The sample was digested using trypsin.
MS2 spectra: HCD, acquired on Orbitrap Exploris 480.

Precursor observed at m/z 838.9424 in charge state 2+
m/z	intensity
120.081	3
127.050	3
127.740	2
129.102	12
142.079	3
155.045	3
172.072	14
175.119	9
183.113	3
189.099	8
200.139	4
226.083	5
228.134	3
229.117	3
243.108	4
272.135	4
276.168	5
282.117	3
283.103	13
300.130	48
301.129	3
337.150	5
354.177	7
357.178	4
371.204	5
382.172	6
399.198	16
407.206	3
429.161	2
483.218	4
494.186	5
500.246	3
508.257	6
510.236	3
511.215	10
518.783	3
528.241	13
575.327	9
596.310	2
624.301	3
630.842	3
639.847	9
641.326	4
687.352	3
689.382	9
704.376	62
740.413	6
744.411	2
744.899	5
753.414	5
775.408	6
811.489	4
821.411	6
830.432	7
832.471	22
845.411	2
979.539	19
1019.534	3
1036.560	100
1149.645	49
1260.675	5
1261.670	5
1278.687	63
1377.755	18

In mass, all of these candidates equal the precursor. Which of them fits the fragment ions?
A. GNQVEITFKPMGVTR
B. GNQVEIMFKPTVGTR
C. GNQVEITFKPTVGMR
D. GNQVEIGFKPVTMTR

Answer D: GNQVEIGFKPVTMTR. Per candidate, the matched b and y ions number 16 for A, 16 for B, 15 for C and 22 for D.

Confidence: near certain
Ion assignments:
1036.560 y_9
1278.687 y_11
704.376 y_6
1149.645 y_10
300.130 b_3
832.471 y_7
979.539 y_8
1377.755 y_12
399.198 b_4
172.072 b_2
283.103 b_3-NH3
528.241 b_5
511.215 b_5-NH3
689.382 y_12 2+
575.327 y_10 2+
175.119 y_1
639.847 y_11 2+
830.432 parent-NH3 2+
382.172 b_4-NH3
508.257 y_4
371.204 a_4
1261.670 y_11-NH3
744.899 y_13-NH3 2+
276.168 y_2
753.414 y_13 2+
1260.675 y_11-H2O
243.108 internal NQ
357.178 internal QVE
641.326 b_6
200.139 internal QV-CO
272.135 a_3
228.134 internal QV
1019.534 y_9-NH3
229.117 internal VE
120.081 immonium F
518.783 y_9 2+
407.206 y_3
510.236 b_5-H2O
630.842 y_11-H2O 2+
687.352 y_6-NH3
282.117 b_3-H2O
624.301 b_6-NH3
155.045 b_2-NH3
500.246 a_5
845.411 b_8
744.411 y_13-H2O 2+